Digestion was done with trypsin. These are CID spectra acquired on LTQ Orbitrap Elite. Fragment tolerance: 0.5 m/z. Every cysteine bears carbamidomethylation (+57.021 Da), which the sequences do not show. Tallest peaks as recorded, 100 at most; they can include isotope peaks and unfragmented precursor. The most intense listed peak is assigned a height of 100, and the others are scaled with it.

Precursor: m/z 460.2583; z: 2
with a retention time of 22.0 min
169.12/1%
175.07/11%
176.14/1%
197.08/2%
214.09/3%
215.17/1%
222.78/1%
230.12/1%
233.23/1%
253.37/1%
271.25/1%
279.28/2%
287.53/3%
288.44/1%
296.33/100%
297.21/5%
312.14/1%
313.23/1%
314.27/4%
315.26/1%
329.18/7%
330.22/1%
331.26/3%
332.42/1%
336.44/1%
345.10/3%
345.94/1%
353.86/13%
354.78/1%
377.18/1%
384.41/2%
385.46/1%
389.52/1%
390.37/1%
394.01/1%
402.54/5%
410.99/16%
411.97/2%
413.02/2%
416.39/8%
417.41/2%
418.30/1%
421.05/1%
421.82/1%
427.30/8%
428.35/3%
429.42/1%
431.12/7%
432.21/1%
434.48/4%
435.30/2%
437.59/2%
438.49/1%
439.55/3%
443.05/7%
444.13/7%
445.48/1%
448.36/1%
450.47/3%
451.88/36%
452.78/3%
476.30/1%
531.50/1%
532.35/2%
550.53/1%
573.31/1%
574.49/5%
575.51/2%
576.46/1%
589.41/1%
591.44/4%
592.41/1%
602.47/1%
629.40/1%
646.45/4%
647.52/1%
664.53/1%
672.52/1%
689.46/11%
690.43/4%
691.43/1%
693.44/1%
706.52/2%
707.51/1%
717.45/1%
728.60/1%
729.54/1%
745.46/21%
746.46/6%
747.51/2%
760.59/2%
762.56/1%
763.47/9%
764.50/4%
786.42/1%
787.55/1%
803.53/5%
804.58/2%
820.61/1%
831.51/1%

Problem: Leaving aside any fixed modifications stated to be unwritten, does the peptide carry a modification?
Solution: No.

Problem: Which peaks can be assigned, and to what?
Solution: y1 at 175.07; b2-17 at 197.08; b2 at 214.09; y4^2+ at 296.33; y2-17 at 314.27; b3 at 329.18; y2 at 331.26; y5^2+ at 353.86; y6^2+ at 410.99; y3-17 at 427.30; y3-17 13C at 428.35; y4 at 591.44; y4 13C at 592.41; y5-17 at 689.46; y5-17 13C at 690.43; y5 at 706.52; b6 at 745.46; b6 13C at 746.46; y6-17 at 803.53; y6-17 13C at 804.58

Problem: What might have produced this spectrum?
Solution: VNDFLRR
How sure: high, 99%

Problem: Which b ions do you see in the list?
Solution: b2, b3 and b6.